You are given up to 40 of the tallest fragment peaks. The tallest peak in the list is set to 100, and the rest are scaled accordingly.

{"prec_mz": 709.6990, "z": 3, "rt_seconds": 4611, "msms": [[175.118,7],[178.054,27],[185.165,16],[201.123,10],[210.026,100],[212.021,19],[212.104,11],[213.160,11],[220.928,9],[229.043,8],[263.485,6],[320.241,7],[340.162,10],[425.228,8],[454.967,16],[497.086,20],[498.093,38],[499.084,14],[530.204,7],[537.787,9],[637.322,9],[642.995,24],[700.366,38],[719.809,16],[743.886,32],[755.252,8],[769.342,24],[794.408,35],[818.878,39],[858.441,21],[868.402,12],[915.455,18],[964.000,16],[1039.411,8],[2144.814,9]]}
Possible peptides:
1) LSPNQTSPVESELRQQSAR (0.90)
Modifications: none
Precursor error: +1.7 ppm
Backbone bonds with an ion: 8 of 18
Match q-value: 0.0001
Annotated peaks: 175.118 -> y1 | 201.123 -> b2 | 340.162 -> internal PNQ | 537.787 -> y9++ | 642.995 -> y17+++ | 700.366 -> y12++ | 743.886 -> y13++ | 794.408 -> y14++ | 858.441 -> y15++ | 915.455 -> y16++ | 964.000 -> y17++

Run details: Sampled organism(s): Arabidopsis thaliana. For digestion, trypsin was used. Instrument | Q Exactive.